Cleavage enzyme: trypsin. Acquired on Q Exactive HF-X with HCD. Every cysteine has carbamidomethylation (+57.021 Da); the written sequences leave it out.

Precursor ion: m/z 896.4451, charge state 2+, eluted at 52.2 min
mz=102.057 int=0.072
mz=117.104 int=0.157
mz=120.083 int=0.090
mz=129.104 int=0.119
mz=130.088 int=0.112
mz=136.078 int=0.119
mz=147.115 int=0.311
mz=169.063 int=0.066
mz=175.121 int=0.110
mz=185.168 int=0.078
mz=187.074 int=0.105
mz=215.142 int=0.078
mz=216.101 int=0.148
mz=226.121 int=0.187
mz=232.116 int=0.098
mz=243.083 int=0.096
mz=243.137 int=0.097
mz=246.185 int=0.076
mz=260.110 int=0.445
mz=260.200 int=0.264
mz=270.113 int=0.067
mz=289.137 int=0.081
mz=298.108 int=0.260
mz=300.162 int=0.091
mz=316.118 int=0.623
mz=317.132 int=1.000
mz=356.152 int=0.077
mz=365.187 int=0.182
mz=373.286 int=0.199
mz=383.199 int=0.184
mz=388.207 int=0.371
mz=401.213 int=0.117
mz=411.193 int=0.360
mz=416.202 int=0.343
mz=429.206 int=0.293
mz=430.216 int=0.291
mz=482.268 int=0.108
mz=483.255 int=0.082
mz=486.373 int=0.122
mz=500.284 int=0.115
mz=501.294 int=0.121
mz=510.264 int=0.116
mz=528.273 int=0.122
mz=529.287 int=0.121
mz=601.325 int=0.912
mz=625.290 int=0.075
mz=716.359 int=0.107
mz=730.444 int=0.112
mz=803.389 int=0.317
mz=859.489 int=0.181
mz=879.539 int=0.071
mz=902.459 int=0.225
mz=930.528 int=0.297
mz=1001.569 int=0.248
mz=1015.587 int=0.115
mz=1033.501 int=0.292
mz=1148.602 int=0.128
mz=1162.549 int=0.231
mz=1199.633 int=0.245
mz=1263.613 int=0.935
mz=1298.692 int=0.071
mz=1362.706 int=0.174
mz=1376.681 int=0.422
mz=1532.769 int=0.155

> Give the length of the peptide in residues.
Residues: 16.

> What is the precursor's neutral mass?
(m/z − 1.00728) × 2 = 1790.876 Da.

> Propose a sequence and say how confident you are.
VCGVLTEMVSDPEEVK
Certainty: 99%

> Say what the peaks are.
102.06 is imm(E) | 129.10 is y1-H2O | 130.09 is y1-NH3 | 147.12 is y1 | 232.12 is a2 | 246.19 is y2 | 260.11 is b2 | 289.14 is a3 | 317.13 is b3 | 356.15 is int(PEE) | 388.21 is a4 | 416.20 is b4 | 430.22 is int(CGVL) | 501.29 is a5 | 529.29 is b5 | 601.33 is y5 | 716.36 is y6 | 803.39 is y7 | 902.46 is y8 | 1033.50 is y9 | 1162.55 is y10 | 1376.68 is y12 | 1532.77 is y14
Probable co-eluting peptide: EGELVDM(+15.99)AAEEDIIIK/2 at m/z 895.95, with 187.07 is b2 | 260.20 is y2 | 316.12 is b3 | 373.29 is y3 | 429.21 is b4 | 486.37 is y4 | 528.27 is b5 | 730.44 is y6 | 859.49 is y7 | 930.53 is y8 | 1001.57 is y9 | 1148.60 is y10 | 1362.71 is y12